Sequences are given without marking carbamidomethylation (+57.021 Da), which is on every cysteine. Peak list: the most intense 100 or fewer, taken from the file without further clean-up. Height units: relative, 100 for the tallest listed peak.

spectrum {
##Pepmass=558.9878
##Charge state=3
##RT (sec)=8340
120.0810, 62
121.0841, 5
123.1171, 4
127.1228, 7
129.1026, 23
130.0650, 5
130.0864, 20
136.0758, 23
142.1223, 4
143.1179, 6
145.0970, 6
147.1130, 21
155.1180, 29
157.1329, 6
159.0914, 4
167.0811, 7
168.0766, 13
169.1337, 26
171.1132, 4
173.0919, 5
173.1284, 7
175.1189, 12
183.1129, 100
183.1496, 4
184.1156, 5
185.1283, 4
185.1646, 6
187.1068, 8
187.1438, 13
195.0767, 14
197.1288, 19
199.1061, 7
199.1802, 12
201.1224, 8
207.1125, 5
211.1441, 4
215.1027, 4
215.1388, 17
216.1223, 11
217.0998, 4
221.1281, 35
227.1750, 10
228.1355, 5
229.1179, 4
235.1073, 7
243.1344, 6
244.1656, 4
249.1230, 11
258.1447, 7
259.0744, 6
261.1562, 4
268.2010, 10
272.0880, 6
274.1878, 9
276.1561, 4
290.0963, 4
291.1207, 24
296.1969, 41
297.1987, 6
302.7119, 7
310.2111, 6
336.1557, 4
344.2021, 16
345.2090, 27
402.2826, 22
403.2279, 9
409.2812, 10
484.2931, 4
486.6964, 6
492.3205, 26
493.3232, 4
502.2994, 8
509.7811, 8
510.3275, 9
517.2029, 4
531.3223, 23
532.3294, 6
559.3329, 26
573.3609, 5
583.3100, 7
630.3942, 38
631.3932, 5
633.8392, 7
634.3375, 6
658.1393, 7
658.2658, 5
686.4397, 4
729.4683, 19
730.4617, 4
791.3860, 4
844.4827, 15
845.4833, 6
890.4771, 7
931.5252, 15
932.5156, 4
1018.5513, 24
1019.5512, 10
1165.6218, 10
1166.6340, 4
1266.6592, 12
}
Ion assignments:
147.1130	y1
402.2826	y3
531.3223	y4
630.3942	y5
729.4683	y6
844.4827	y7
931.5252	y8
1018.5513	y9
509.7811	y9²⁺
1165.6218	y10
583.3100	y10²⁺
1266.6592	y11
633.8392	y11²⁺
183.1129	b2
296.1969	b3
409.2812	b4
510.3275	b5
129.1026	y1-H2O
130.0864	y1-NH3
492.3205	b5-H2O
155.1180	a2
268.2010	a3
143.1179	GI-CO internal
171.1132	GI internal
187.1068	DV-CO internal
187.1438	IT-CO internal
197.1288	IT-H2O internal
199.1802	II-CO internal
201.1224	VE-CO internal
207.1125	FS-CO internal
215.1027	DV internal
215.1388	IT internal
221.1281	TF-CO internal
227.1750	II internal
229.1179	VE internal
235.1073	FS internal
249.1230	TF internal
272.0880	SSD-H2O internal
290.0963	SSD internal
336.1557	TFS internal
120.0810	immonium F
121.0841	immonium F iso1
184.1156	b2 iso1
297.1987	b3 iso1
493.3232	b5-H2O iso1
532.3294	y4 iso1
631.3932	y5 iso1
634.3375	y11²⁺ iso1
845.4833	y7 iso1
1019.5512	y9 iso1
1166.6340	y10 iso1
Match: (+26.02)-VGIITFSSDVVEVRK 90%
Mods: an acetaldehyde adduct on the N-terminus | Calculated monoisotopic mass: 1673.9352 Da | Bond coverage: 12 of 14 | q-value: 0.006 | Protein's organism: Caenorhabditis elegans

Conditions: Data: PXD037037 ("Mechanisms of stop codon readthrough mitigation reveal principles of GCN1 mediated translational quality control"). Organisms in this study: Caenorhabditis elegans and Homo sapiens. Proteolytic enzyme: trypsin. Instrument = Q Exactive HF; fragmentation = HCD.